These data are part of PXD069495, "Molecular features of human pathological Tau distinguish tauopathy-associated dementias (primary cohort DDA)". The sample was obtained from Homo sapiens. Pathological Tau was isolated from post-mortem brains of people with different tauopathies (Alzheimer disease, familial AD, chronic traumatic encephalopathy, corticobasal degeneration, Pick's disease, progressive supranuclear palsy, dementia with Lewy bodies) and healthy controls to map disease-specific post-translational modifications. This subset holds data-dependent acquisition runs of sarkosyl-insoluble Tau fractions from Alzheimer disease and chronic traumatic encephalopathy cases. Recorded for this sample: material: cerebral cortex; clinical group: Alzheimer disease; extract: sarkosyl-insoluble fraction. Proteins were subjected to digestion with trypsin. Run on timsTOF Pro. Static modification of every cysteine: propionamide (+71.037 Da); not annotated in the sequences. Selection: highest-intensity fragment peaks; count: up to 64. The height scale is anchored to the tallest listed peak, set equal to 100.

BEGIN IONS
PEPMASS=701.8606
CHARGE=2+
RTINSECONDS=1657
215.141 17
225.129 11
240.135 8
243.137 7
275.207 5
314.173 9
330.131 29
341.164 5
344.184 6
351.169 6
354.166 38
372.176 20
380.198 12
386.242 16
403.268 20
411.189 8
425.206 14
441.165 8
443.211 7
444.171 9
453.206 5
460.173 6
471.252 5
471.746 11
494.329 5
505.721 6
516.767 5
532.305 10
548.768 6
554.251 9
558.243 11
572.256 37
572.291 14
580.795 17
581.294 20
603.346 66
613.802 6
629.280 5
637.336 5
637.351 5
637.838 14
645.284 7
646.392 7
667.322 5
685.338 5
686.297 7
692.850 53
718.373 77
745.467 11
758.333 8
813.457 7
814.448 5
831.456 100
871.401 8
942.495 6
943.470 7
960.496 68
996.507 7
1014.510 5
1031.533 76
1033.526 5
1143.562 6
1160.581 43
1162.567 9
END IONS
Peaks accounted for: [(215.141, "a2"), (243.137, "b2"), (275.207, "y2"), (314.173, "internal-LEA"), (330.131, "internal-EAE"), (344.184, "a3"), (354.166, "b3-H2O"), (372.176, "b3"), (386.242, "y3-NH3"), (403.268, "y3"), (425.206, "b4-H2O"), (443.211, "b4"), (444.171, "internal-DAEQ"), (471.746, "y8-H2O++"), (532.305, "y4"), (554.251, "b5-H2O"), (572.256, "b5"), (572.291, "y10-NH3++"), (580.795, "y10++"), (581.294, "y10++ isotope"), (603.346, "y5"), (637.336, "y11++"), (667.322, "b6-H2O"), (685.338, "b6"), (692.850, "parent-H2O++"), (718.373, "y6"), (813.457, "y7-H2O"), (831.456, "y7"), (871.401, "b8"), (942.495, "y8-H2O"), (943.470, "y8-NH3"), (960.496, "y8"), (1014.510, "y9-NH3"), (1031.533, "y9"), (1143.562, "y10-NH3"), (1160.581, "y10")]
First choice: ELEAELDAEQKK, almost certain
Matched intensity: 81%
Bond coverage: 10 of 11
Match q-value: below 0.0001
From protein: Myosin-7B (MYH7B, A7E2Y1)
Position in protein: 1870-1881
Organism: Homo sapiens
Measured neutral mass: 1401.707 Da